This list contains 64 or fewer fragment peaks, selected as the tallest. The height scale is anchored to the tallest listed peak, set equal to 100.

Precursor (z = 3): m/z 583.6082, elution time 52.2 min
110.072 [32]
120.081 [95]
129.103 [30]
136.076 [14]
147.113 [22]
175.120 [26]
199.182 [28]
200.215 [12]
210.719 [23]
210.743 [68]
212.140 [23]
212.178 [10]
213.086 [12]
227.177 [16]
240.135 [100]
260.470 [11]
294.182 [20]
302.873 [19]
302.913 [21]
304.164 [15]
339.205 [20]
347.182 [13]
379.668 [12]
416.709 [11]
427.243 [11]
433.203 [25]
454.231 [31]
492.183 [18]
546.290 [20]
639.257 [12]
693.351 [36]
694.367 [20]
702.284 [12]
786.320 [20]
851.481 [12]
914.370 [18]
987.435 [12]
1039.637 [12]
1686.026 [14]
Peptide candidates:
* (pyro)-QQDHFFQAAFLEER - very strong
Formula: C80H109N21O24 | Calculated mass: 1747.7954 Da | Error: +4.2 ppm | Matched intensity: 36% | Protein: Pleckstrin (PLEK, P08567) | Location: 76-89 | Order not shown by the fragments: Q1-H4
Fragment matches: 110.072 -> imm(H), 120.081 -> imm(F), 175.120 -> y1, 304.164 -> y2, 347.182 -> y5^2+, 433.203 -> y3, 492.183 -> b4, 546.290 -> y4, 639.257 -> b5, 693.351 -> y5, 786.320 -> b6, 914.370 -> b7

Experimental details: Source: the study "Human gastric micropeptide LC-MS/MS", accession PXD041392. The sample derives from Homo sapiens. The protease used was trypsin. Instrument: Orbitrap Fusion Lumos, HCD.